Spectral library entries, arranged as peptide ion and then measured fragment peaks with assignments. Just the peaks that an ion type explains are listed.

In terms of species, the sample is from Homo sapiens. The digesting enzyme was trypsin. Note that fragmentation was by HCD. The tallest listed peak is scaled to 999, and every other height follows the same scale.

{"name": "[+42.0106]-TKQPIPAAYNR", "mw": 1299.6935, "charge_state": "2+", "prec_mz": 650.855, "mz_values": [175.119, 240.135, 254.150, 272.160, 289.161, 339.203, 346.180, 383.195, 400.219, 452.227, 523.262, 594.296, 610.355, 674.327, 691.353, 804.440, 884.460, 901.489, 1012.522, 1029.548], "intensity_values": [64, 24, 20, 436, 16, 41, 78, 22, 260, 23, 30, 23, 11, 36, 398, 37, 19, 999, 102, 284], "ann": ["y1", "PAA internal", "b2-H2O", "b2", "y2", "QPI internal", "y6(2+)", "b3-NH3", "b3", "y3", "y4", "y5", "b5", "y6-NH3", "y6", "y7", "y8-NH3", "y8", "y9-NH3", "y9"]}
Probability: 0.99